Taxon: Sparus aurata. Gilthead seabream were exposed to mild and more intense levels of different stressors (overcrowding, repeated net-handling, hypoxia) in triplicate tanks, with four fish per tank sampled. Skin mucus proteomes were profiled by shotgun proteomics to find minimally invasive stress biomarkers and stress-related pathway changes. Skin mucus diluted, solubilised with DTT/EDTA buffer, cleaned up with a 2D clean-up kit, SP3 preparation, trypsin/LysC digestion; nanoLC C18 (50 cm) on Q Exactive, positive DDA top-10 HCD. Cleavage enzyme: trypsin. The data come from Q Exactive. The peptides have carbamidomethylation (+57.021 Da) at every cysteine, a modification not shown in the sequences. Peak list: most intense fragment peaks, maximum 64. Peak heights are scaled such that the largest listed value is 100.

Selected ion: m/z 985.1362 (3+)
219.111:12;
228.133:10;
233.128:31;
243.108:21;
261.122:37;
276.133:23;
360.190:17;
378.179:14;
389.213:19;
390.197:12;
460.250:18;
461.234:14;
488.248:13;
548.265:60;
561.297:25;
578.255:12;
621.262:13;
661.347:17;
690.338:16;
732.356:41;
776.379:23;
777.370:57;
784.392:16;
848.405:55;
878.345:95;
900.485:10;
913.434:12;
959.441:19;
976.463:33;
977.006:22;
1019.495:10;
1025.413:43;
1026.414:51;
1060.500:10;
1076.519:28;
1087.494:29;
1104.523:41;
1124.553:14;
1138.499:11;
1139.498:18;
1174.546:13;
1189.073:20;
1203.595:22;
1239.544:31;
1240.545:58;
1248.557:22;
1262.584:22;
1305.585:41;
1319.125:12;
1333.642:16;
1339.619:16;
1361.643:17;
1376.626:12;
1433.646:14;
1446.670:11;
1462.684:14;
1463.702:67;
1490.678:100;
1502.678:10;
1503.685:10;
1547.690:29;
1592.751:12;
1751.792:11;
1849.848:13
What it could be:
  TSQNFEAAREQVEPYVQQASETANQK (near certain)
Modified residues: none
Molecular formula: C124H193N37O47
Backbone bonds with an ion: 13 of 25
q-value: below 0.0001
Protein: Apolipoprotein Eb (apoeb, A0A2R2UKZ3)
Location: 175-200
What each peak is: {"389.213": "y3 +NQK", "460.250": "y4 +A", "561.297": "y5 +T", "690.338": "y6 +E", "777.370": "y7 +S", "848.405": "y8 +A", "976.463": "y9 +Q", "1104.523": "y10 +Q", "1203.595": "y11 +V", "1463.702": "y13 +PY", "732.356": "y13^2", "1592.751": "y14 +E", "1319.125": "y23^2", "578.255": "b5", "1361.643": "b12", "1490.678": "b13 +E", "1849.848": "b16 +PYV", "959.441": "y9-NH3", "1087.494": "y10-NH3", "1446.670": "y13-NH3", "1333.642": "a12", "1462.684": "a13", "360.190": "int(PYV)", "488.248": "int(PYVQ)"}
Further peaks fit a co-eluting peptide: GCTM[+15.9949]YVTLFPCNECAK (2+), giving y3 378.179, y5 621.262, y7 878.345, y8 1025.413, y9 1138.499, y10 1239.544